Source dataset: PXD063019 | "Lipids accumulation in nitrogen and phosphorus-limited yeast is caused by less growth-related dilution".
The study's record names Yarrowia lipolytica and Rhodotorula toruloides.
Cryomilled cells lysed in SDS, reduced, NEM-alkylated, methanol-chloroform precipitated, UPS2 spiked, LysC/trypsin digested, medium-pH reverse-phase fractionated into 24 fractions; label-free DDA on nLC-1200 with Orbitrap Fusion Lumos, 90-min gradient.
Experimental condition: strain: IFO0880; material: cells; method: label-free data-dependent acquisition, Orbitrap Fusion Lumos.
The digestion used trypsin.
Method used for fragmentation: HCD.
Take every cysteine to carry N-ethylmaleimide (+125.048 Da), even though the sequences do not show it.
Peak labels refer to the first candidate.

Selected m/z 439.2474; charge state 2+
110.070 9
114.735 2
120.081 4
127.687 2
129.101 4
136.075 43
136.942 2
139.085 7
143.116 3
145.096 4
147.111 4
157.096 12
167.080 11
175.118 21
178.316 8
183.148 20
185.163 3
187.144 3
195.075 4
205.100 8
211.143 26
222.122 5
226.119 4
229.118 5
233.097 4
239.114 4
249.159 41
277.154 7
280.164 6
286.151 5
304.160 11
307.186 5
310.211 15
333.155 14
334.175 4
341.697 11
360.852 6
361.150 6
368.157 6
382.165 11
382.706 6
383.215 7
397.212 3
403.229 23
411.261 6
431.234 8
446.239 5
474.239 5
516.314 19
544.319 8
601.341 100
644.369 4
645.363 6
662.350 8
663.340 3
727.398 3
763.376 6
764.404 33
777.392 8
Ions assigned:
* 136.075 = imm Y
* 175.118 = y1+
* 249.159 = a2+
* 277.154 = b2+
* 286.151 = y2-NH3+
* 334.175 = b3+
* 382.706 = y6++
* 431.234 = y3+
* 544.319 = y4+
* 601.341 = y5+
* 764.404 = y6+
Proposed sequence: LYGLQQR (95%)
Theoretical neutral mass: 876.4818 Da
Error: -1.7 ppm
Intensity explained: 44%
Cleavages seen: 5 of 6
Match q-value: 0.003
Precursor neutral mass: 876.480 Da
Order not fixed by the main ion series: none